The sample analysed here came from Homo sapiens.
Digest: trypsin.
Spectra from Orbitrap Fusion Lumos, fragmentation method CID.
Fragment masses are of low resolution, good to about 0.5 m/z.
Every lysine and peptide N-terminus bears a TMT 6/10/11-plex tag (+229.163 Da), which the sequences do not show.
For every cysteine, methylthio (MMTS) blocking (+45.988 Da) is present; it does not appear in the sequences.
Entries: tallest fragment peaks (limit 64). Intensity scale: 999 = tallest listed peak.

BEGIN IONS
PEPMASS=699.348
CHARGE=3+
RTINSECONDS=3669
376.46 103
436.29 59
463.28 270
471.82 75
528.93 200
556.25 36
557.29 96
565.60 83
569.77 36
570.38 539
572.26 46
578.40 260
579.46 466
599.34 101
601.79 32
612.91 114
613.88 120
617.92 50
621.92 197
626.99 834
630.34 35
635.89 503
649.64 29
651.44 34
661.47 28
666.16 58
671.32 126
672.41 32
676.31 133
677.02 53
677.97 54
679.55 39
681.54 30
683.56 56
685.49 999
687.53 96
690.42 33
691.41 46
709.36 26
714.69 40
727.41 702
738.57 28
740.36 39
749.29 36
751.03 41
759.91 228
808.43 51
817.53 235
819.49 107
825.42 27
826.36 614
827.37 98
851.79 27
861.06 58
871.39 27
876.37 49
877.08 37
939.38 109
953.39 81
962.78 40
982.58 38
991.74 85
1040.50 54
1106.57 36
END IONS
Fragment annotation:
mz,ion
376.46,y1
463.28,y2 or a2
471.82,b7^2
528.93,b8^2
570.38,b9-H2O^2
578.40,y3
579.46,b9^2
626.99,b10-H2O^2
635.89,b10^2
671.32,y10^2 or a4
676.31,b11-H2O^2
685.49,b11^2
709.36,y4-H2O
727.41,y4
759.91,b12^2
817.53,b13^2
826.36,y5
827.37,y5+i
871.39,b6
939.38,y6
1040.50,y7
Best candidate: FNAHGDANTIVCN(deam)SK
Confidence in the match: 0.99
Other candidates: none
PTMs: deamidation on N13
Bond coverage: 9 of 14
Taxon: Homo sapiens
Order not shown by the fragments: F1-D6